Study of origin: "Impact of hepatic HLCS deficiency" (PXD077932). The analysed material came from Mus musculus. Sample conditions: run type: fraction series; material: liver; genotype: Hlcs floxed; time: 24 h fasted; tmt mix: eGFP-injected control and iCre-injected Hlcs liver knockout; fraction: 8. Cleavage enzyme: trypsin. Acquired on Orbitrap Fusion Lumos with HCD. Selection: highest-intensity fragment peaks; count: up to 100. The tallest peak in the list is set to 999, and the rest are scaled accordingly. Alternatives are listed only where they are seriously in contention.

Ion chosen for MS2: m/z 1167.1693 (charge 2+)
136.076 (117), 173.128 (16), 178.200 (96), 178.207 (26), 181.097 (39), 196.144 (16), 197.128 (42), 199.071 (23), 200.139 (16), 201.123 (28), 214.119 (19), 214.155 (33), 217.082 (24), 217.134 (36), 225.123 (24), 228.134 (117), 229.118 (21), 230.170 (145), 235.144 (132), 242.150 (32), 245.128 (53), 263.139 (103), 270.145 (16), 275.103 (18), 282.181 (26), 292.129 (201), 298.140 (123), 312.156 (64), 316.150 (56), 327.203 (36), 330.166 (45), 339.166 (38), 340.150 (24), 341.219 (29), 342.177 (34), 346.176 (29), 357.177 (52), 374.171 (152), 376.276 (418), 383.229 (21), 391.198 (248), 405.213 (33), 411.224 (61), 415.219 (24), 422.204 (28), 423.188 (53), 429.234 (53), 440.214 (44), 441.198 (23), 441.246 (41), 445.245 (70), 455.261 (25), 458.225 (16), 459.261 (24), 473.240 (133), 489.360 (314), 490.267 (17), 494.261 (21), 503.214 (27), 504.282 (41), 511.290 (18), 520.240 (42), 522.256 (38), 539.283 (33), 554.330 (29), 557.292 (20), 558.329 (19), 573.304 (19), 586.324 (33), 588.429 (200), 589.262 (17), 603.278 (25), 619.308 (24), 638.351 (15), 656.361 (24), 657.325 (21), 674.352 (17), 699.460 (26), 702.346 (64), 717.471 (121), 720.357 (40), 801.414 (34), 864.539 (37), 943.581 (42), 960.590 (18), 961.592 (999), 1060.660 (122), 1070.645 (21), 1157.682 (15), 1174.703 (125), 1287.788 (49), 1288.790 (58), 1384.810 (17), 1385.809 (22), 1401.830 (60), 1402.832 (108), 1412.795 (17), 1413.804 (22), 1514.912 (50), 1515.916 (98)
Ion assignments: 376.276 (y1), 489.360 (y2), 588.429 (y3), 717.471 (y4), 864.539 (y5), 961.592 (y6), 1060.660 (y7), 1174.703 (y8), 1287.788 (y9), 1401.830 (y10), 1514.912 (y11), 263.139 (b2), 391.198 (b3), 504.282 (b4), 619.308 (b5), 720.357 (b6), 699.460 (y4-H2O), 943.581 (y6-H2O), 1157.682 (y8-NH3), 1384.810 (y10-NH3), 245.128 (b2-H2O), 374.171 (b3-NH3), 702.346 (b6-H2O), 801.414 (b7-H2O), 235.144 (a2), 173.128 (internal TV-CO), 197.128 (internal VP), 199.071 (internal DT-H2O), 200.139 (internal IN-CO), 201.123 (internal TV), 214.119 (internal NV), 214.155 (internal QI-CO), 217.082 (internal DT), 228.134 (internal IN), 229.118 (internal ID), 242.150 (internal QI), 292.129 (internal YQ), 298.140 (internal DTV-H2O), 312.156 (internal IDT-H2O), 316.150 (internal DTV), 327.203 (internal VIN), 330.166 (internal IDT), 341.219 (internal INL), 342.177 (internal NLN), 357.177 (internal QID), 405.213 (internal YQI), 429.234 (internal IDTV), 441.246 (internal NLNV), 455.261 (internal INLN), 458.225 (internal QIDT), 473.240 (internal VPFE), 520.240 (internal YQID), 586.324 (internal PFEVI), 136.076 (immonium Y), 230.170 (intact tag), 1288.790 (y9 isotope), 1385.809 (y10-NH3 isotope)
Putative IDs:
1. VYQIDTVINLNVPFEVIK(tmt) (0.99)
Modified residues: a TMT 6/10/11-plex tag on K18
Calculated monoisotopic mass: 2332.3245 Da
Share of listed intensity explained: 79%
Bond coverage: 16 of 17
From protein: GTP:AMP phosphotransferase AK3, mitochondrial (Ak3, Q9WTP7)
Protein positions: 105-122
Measured neutral mass: 2332.324 Da
Order taken from the database: V1-Y2